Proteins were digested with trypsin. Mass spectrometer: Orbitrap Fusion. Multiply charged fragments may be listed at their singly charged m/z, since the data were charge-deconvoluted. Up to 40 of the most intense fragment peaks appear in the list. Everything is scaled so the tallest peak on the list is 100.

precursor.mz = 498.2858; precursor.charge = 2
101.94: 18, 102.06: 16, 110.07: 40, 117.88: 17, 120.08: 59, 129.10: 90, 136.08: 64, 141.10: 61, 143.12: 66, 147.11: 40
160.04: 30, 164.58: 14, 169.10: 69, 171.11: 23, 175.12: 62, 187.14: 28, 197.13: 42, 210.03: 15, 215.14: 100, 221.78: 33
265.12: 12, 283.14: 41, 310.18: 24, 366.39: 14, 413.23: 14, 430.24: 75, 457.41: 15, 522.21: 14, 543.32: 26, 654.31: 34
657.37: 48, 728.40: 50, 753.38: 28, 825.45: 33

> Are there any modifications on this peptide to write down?
No modification to report.

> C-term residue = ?
Residue: arginine (R).

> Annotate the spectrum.
175.12 y1 +R | 430.24 y4 +PAS | 543.32 y5 +L | 657.37 y6 +N | 728.40 y7 +A | 825.45 y8 +P | 413.23 y8(2+) | 171.11 b2 +VA | 143.12 a2 | 283.14 int. PAN

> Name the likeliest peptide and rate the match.
  VAPANLPASR (prob. 0.99)

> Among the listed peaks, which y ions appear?
y1, y4, y5, y6, y7 and y8.